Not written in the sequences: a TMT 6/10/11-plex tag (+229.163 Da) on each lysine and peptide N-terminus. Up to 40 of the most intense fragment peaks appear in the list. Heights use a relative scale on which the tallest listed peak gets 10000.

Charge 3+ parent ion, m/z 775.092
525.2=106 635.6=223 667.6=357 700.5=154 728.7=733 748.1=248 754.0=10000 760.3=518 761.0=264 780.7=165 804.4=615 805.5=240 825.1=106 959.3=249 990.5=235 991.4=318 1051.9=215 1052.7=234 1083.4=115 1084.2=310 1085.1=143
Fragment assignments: 667.6 y9(2+) | 760.3 y11(2+) | 804.4 b5 | 990.5 b7 | 805.5 b5+i
Hits:
1. IFAQDGEGQRIDIQM(ox)K - strong
Mods: oxidation on M15 | Explained intensity: 13% | Bond coverage: 2 of 15 | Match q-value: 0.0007 | Source protein: Filamin-B (FLNB, O75369) | Organism: Homo sapiens | Measured neutral mass: 2322.254 Da

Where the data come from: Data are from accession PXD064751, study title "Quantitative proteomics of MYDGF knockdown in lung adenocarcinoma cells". Organism(s): Homo sapiens. The proteins had been digested by trypsin. Fragmentation was carried out by CID, with Orbitrap Fusion Lumos as the instrument. Fragments were measured at unit resolution, so match them within 0.5 m/z.